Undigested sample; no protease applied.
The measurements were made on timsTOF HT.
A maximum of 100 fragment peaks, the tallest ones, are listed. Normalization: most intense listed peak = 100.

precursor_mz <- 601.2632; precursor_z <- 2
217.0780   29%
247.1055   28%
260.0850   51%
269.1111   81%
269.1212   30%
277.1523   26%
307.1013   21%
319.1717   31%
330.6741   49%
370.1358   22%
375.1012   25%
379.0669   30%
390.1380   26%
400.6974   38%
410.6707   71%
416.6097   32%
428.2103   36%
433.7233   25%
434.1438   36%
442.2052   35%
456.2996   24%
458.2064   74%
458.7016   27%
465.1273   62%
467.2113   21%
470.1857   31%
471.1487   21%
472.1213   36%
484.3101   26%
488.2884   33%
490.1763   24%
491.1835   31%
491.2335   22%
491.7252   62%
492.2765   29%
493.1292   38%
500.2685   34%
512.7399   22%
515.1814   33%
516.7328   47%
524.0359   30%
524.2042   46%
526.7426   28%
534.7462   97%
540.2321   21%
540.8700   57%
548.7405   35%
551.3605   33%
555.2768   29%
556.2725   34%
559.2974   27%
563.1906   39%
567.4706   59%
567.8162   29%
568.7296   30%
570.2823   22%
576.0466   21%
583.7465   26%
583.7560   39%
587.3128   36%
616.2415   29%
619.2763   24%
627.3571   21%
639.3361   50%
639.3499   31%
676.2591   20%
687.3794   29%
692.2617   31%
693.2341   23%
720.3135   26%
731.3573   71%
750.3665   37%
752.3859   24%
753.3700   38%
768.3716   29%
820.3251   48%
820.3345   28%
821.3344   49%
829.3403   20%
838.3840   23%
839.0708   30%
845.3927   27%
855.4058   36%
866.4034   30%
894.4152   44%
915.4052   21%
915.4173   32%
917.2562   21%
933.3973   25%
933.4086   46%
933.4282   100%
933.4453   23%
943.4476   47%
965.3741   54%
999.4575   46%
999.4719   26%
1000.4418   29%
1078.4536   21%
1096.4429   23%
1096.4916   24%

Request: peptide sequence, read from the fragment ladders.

Precursor (2+) at m/z 601.2632: neutral mass 1200.512 Da.

Take water plus a proton (19.018) as the start and read the y series from the C-terminus:
y2 269.1111: +250.0933 = a gap consistent with C + F, or S + Y
y? 639.3361: +370.2250 = a stretch that the mass alone does not identify
y? 768.3716: +129.0355 = E
y? 855.4058: +87.0342 = S
y? 999.4575: +144.0517 = a gap consistent with G + S
MH+ minus the last y ion: 202.06 = a gap consistent with A + M, or C + V, or D + S

b series read N-terminus first; origin at a proton (1.007):
b? 260.0850: +259.0777 = a stretch that the mass alone does not identify
b? 434.1438: +174.0588 = a gap consistent with A + C, or S + S
b? 563.1906: +129.0468 = E
b? 820.3345: +257.1439 = a gap consistent with E + K, or R + T
b? 933.4086: +113.0741 = L/I
b? 1096.4916: +163.0830 = Y
What remains between the final b ion and the whole peptide (MH+, less water)? 87.02 = S

Across the two ladders, b 260.0850 to the complement of y 999.4575: 57.02 = G
Across the two ladders, b 260.0850 to the complement of y 855.4058: 87.04 = S

Partial sequence: <202.06>GSSE<257.1439>LYS. L stands for leucine or isoleucine, which have the same mass.

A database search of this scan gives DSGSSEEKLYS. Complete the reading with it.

DS weighs 202.059, for the gap of 202.06.
EK weighs 257.138, for the gap of 257.1439.
The peptide's calculated mass is 1200.515 Da.

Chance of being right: 0.99
Fragment matches:
* 260.0850 = b3
* 269.1111 = y2
* 410.6707 = b8^2+
* 428.2103 = y7^2+
* 434.1438 = b5
* 458.2064 = b9-18^2+
* 458.7016 = b9-17^2+
* 467.2113 = b9^2+
* 491.2335 = y9-18^2+
* 491.7252 = y9-17^2+
* 492.2765 = y4-18
* 500.2685 = int(EEKL)
* 534.7462 = y10-18^2+
* 540.2321 = b10-17^2+
* 548.7405 = b10^2+
* 563.1906 = b6
* 639.3361 = y5
* 750.3665 = y6-18
* 768.3716 = y6
* 820.3345 = b8
* 838.3840 = y7-17
* 855.4058 = y7
* 915.4052 = b9-18
* 933.4086 = b9
* 999.4575 = y9
* 1078.4536 = b10-18
* 1096.4916 = b10